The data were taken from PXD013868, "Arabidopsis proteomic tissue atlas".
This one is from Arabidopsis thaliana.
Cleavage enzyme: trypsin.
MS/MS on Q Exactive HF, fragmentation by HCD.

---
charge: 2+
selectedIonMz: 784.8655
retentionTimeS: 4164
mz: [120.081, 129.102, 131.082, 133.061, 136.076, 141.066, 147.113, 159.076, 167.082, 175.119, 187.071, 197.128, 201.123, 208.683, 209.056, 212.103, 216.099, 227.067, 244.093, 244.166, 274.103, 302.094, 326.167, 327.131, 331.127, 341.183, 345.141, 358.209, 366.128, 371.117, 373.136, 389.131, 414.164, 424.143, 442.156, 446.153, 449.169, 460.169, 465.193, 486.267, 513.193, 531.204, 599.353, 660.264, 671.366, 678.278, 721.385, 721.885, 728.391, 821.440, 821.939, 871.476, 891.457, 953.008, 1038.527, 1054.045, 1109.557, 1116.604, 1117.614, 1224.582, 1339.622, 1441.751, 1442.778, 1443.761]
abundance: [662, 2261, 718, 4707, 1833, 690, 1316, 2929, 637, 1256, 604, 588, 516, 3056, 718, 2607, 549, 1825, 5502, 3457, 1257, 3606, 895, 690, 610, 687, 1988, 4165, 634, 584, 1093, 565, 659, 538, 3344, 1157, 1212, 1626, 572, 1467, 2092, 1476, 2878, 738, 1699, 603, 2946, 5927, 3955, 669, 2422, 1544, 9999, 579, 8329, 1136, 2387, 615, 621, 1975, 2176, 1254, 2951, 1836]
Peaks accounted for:
  147.113 y1
  244.166 y2
  358.209 y3
  486.267 y4
  599.353 y5
  728.391 y6
  891.457 y7
  1038.527 y8
  1109.557 y9
  1224.582 y10
  1339.622 y11
  159.076 b2
  345.141 b4
  460.169 b5
  531.204 b6
  678.278 b7
  129.102 y1-H2O
  341.183 y3-NH3
  141.066 b2-H2O
  212.103 b3-H2O
  327.131 b4-H2O
  442.156 b5-H2O
  513.193 b6-H2O
  660.264 b7-H2O
  131.082 a2
  187.071 int(AD)
  274.103 int(SAD)
  373.136 int(ADDA)
  389.131 int(SADD)
  449.169 int(DDAF)
  120.081 immonium F
  136.076 immonium Y
ID: ASADDAFYELQNPK (secure, 99%)
Modifications: none; Theoretical neutral mass: 1567.7155 Da; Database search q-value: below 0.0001; Protein: Hypersensitive-induced response protein 4 (HIR4, Q9FHM7); Residues: 83-96; Order not fixed by the main ion series: A1-S2